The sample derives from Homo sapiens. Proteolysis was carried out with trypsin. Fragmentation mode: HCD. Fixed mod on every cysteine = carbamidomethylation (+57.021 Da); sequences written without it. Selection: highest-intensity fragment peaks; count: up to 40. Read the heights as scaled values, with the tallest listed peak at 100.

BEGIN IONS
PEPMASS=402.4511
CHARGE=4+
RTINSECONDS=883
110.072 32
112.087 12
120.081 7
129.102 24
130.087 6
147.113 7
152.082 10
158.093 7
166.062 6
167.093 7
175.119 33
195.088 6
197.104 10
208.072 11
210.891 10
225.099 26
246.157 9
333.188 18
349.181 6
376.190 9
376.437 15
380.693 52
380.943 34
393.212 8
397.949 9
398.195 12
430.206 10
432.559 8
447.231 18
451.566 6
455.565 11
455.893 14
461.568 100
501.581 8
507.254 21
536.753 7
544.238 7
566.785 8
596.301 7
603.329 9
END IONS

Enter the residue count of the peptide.
It contains 15 residues.

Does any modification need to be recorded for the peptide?
None to report.

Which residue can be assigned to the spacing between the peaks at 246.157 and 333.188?
The peaks are 87.031 apart, matching serine (S) with residue mass 87.032.

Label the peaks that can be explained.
[(175.119, "y1+ +R"), (246.157, "y2+ +A"), (333.188, "y3+ +S"), (447.231, "y4+ +N"), (432.559, "y12+++"), (461.568, "y13+++ +S"), (507.254, "y14+++ +H"), (380.693, "y14++++"), (225.099, "b2+ +SH"), (158.093, "y1-NH3+"), (430.206, "y4-NH3+"), (596.301, "y11-NH3++"), (536.753, "b10-NH3++"), (197.104, "a2+"), (397.949, "precursor-H2O++++"), (398.195, "precursor-NH3++++"), (110.072, "imm. H"), (112.087, "imm. R-NH3"), (120.081, "imm. F"), (380.943, "y14++++ M+1")]

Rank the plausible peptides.
SHSSSRRGFSANSAR, 99%